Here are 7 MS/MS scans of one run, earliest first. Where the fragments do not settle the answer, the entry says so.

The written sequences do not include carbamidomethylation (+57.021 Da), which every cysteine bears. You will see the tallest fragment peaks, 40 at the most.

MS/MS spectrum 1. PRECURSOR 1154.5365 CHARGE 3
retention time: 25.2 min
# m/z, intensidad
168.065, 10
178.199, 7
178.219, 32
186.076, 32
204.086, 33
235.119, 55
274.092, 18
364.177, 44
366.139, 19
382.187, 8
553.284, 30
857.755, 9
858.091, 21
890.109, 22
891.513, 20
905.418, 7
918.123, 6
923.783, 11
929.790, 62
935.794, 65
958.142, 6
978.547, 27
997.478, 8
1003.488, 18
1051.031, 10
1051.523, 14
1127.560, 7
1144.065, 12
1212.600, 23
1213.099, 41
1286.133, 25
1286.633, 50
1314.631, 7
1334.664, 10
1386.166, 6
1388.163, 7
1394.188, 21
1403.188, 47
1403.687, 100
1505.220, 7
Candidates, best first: no reliable match
Measured neutral mass: 3460.588 Da

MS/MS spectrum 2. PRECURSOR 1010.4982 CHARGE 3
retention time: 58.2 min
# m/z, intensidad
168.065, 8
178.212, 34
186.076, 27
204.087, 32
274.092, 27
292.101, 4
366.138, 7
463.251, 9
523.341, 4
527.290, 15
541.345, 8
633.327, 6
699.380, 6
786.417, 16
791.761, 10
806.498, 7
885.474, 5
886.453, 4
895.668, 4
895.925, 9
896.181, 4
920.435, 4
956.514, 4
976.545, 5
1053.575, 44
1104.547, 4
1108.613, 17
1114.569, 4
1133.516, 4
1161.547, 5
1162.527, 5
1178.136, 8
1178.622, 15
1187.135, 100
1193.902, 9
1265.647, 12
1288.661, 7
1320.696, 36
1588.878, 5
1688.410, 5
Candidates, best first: {"RLAISPPATSNPDPAVSHVTNTK with O-linked sugar of composition HexNAc1Hex1NeuAc1 (+656.228 Da); the site is not settled": "fairly confident, 90%"}
Measured neutral mass: 3028.473 Da
Peak labels:
463.251  y4
699.380  y6
786.417  y7
885.474  y8
956.514  y9
1053.575  y10
527.290  y10²⁺
1265.647  y12
633.327  y12²⁺
541.345  b5
806.498  b8
1108.613  b11
1320.696  b13
523.341  b5-H2O
976.545  b10-H2O
168.065  HexNAc-2H2O oxonium
186.076  HexNAc-H2O oxonium
204.087  HexNAc oxonium
274.092  NeuAc-H2O oxonium
292.101  NeuAc oxonium
366.138  HexHexNAc oxonium
791.761  Y0³⁺
1187.135  Y0²⁺
1288.661  Y1²⁺

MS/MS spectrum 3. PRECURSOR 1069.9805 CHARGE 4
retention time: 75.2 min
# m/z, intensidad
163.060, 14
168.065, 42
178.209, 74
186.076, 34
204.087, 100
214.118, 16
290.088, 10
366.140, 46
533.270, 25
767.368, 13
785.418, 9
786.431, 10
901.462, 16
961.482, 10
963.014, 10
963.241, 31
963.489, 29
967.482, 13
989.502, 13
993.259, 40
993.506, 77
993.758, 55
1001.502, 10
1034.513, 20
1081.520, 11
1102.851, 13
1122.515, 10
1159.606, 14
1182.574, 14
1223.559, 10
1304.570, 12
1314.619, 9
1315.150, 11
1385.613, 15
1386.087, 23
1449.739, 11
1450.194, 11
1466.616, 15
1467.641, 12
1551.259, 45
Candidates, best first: unassigned
Measured neutral mass: 4275.893 Da

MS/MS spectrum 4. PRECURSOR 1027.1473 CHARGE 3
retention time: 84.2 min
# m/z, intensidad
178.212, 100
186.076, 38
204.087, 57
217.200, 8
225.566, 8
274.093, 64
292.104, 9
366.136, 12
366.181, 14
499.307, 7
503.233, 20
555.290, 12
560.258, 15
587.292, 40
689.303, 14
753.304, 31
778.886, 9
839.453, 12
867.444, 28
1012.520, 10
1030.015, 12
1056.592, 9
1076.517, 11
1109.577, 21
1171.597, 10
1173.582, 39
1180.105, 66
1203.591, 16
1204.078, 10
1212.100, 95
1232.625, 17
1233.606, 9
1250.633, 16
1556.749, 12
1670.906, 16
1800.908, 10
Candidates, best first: none found
Measured neutral mass: 3078.420 Da

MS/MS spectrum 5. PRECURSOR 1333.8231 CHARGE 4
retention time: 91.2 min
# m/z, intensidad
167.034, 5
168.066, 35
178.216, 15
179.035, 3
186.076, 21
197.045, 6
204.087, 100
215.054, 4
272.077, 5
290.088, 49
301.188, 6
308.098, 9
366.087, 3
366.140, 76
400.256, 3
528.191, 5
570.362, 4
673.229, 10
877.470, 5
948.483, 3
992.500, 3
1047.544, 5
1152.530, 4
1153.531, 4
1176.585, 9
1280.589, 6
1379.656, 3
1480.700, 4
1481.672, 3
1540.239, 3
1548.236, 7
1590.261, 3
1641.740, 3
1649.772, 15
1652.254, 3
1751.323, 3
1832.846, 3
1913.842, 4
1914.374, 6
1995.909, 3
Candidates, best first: {"LSVDKNQYVEPEN(HexNAc4Hex5NeuGc2)VTVQCDSGYGIVGPK": "fairly confident, 90%"}
Share of listed intensity explained: 79% | Measured neutral mass: 5331.263 Da | Stretches of unproven order: L1-Y8, P11-V14, G21-Y22, G23-I24, G26-K28
Peak labels:
301.188  y3
400.256  y4
570.362  y6
877.470  y9
992.500  y10
1152.530  y11
1280.589  y12
1379.656  y13
1480.700  y14
948.483  b8
1047.544  b9
1176.585  b10
1153.531  b20²⁺
168.066  HexNAc-2H2O oxonium
186.076  HexNAc-H2O oxonium
204.087  HexNAc oxonium
290.088  NeuGc-H2O oxonium
308.098  NeuGc oxonium
366.140  HexHexNAc oxonium
528.191  Hex2HexNAc oxonium
1548.236  Y0²⁺
1751.323  Y2²⁺

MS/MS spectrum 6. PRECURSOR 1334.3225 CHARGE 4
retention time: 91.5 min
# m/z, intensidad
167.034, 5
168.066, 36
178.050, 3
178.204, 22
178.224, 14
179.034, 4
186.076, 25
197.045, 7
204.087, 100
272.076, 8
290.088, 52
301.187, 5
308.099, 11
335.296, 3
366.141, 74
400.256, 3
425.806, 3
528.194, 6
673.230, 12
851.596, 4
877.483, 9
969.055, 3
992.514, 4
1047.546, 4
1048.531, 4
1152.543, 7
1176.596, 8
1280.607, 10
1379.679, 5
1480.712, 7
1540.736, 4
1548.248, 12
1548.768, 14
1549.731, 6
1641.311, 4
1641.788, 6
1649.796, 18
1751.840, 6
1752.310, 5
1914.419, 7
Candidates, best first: {"LSVDKNQYVEPEN(HexNAc4Hex5NeuGc2)VTVQCDSGYGIVGPK isolated at M+2": "fairly confident, 90%"}
Share of listed intensity explained: 74% | Measured neutral mass: 5333.261 Da (M+2 peak) | Stretches of unproven order: L1-V9, P11-V14, S20-I24, G26-K28
Peak labels:
301.187  y3
400.256  y4
877.483  y9
992.514  y10
1152.543  y11
1280.607  y12
1379.679  y13
1480.712  y14
1047.546  b9
1176.596  b10
168.066  HexNAc-2H2O oxonium
186.076  HexNAc-H2O oxonium
204.087  HexNAc oxonium
290.088  NeuGc-H2O oxonium
308.099  NeuGc oxonium
366.141  HexHexNAc oxonium
528.194  Hex2HexNAc oxonium
1548.248  Y0²⁺
1649.796  Y1²⁺

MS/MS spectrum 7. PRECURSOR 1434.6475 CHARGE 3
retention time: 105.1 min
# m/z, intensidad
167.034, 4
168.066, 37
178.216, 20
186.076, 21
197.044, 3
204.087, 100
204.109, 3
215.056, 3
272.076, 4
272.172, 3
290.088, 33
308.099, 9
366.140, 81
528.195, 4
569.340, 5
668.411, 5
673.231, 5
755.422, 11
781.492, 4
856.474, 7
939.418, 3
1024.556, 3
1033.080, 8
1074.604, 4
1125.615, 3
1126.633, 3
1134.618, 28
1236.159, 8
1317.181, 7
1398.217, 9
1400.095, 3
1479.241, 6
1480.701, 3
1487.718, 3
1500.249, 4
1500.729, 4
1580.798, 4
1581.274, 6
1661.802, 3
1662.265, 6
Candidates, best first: {"LNNKVVINSN(HexNAc4Hex5NeuGc2)ITPICLPR": "fairly confident, 90%"}
Share of listed intensity explained: 80% | Measured neutral mass: 4300.921 Da | Stretches of unproven order: L1-V5, N8-I11, P13-L16, P17-R18
Peak labels:
272.172  y2
755.422  y6
856.474  y7
569.340  b5
668.411  b6
781.492  b7
168.066  HexNAc-2H2O oxonium
186.076  HexNAc-H2O oxonium
204.087  HexNAc oxonium
290.088  NeuGc-H2O oxonium
308.099  NeuGc oxonium
366.140  HexHexNAc oxonium
528.195  Hex2HexNAc oxonium
1033.080  Y0²⁺
1134.618  Y1²⁺
1236.159  Y2²⁺
1317.181  Y3²⁺
1398.217  Y4²⁺
1479.241  Y5²⁺

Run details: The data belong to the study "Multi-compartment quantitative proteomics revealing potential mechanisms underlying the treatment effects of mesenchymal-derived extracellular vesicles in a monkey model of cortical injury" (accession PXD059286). The sample was obtained from Macaca mulatta. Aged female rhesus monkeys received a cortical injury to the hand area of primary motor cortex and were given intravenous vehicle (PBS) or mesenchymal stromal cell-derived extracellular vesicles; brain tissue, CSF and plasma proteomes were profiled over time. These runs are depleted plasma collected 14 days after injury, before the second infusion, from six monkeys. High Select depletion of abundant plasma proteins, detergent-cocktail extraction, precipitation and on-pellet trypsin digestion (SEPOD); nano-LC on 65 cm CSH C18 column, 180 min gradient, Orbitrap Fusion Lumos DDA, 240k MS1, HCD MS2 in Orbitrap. The sample: material: depleted plasma; health: cortical injury of primary motor cortex; time: 14 days after injury (before second infusion). Proteins were cut into peptides with trypsin. Note that the data were acquired on Orbitrap Fusion Lumos with HCD fragmentation.